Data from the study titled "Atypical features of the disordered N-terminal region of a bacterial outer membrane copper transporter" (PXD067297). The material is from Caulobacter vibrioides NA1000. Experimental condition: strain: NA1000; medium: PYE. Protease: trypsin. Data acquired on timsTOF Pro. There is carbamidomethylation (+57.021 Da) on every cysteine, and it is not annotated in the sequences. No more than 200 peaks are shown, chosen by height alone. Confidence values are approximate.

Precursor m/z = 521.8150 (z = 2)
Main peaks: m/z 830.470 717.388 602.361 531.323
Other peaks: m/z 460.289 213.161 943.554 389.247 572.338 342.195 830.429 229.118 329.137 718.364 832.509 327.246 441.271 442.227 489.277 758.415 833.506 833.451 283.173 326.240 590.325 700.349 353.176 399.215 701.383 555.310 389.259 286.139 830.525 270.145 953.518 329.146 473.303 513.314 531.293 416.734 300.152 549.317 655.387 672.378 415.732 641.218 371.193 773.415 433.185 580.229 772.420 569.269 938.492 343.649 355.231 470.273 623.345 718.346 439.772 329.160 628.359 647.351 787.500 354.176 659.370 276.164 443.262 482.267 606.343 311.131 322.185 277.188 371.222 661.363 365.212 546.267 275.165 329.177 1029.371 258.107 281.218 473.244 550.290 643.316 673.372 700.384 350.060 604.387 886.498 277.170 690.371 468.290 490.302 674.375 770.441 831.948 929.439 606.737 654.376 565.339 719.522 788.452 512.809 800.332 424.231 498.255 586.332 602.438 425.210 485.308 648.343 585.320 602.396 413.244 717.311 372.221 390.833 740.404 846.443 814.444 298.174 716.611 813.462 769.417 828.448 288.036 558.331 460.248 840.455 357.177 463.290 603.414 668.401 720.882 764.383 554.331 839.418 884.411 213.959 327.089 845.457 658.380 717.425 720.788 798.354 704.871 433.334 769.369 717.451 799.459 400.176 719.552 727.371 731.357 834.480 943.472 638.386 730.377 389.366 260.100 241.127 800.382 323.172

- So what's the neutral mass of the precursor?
  1041.615 Da; that is (m/z − 1.00728) times 2.

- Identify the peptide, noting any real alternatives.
  VIIDAAAITR 0.99

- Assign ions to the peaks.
  213.161 → b2+
229.118 → int(ID)
258.107 → int(DAA)
276.164 → y2+
300.152 → int(IDA)
326.240 → b3+
329.146 → int(DAAA)
371.193 → int(IDAA)
372.221 → y3-NH3+
389.247 → y3+
415.732 → y8++
441.271 → b4+
443.262 → y4-NH3+
460.289 → y4+
512.809 → prec-H2O++
513.314 → y5-H2O+
531.323 → y5+
565.339 → b6-H2O+
602.361 → y6+
654.376 → b7+
700.349 → y7-NH3+
717.388 → y7+
830.470 → y8+
943.554 → y9+

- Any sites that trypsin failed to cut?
  No missed sites.

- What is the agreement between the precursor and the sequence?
  Calculated m/z: 521.8164; error: -2.7 ppm.